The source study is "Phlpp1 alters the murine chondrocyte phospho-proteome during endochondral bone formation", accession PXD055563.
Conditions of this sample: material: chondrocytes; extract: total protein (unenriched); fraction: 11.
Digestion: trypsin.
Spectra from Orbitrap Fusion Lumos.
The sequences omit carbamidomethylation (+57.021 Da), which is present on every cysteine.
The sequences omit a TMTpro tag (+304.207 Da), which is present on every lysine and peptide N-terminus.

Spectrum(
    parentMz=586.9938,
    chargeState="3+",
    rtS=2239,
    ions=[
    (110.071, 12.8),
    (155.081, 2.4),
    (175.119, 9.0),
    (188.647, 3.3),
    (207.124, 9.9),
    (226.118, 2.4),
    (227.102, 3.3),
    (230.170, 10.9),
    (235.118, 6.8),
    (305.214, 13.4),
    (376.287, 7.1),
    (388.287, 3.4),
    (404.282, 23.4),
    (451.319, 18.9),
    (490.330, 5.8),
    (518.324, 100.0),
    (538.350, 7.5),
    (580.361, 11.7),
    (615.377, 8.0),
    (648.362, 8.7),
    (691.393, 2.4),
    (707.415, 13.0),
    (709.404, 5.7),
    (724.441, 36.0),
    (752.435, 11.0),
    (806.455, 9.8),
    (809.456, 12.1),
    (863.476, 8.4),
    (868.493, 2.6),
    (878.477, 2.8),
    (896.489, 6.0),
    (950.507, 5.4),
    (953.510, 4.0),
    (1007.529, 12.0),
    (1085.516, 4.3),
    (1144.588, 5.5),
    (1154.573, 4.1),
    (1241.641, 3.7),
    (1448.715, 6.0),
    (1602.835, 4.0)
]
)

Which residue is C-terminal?
Lysine, i.e. K.

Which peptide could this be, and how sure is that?
VNPHGSGPEEK
Confidence: 99%

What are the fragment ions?
110.071 = H immonium | 155.081 = int. GP | 207.124 = int. PH-CO | 227.102 = int. PE | 235.118 = int. PH | 305.214 = intact tag | 376.287 = a1+ | 404.282 = b1+ | 451.319 = y1+ | 490.330 = a2+ | 518.324 = b2+ | 580.361 = y2+ | 615.377 = b3+ | 691.393 = y3-H2O+ | 709.404 = y3+ | 724.441 = a4+ | 752.435 = b4+ | 806.455 = y4+ | 809.456 = b5+ | 863.476 = y5+ | 868.493 = a6+ | 878.477 = b6-H2O+ | 896.489 = b6+ | 950.507 = y6+ | 953.510 = b7+ | 1007.529 = y7+ | 1144.588 = y8+ | 1241.641 = y9+

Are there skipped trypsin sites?
None were missed.

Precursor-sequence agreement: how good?
+2.2 ppm, based on a calculated m/z of 586.9925.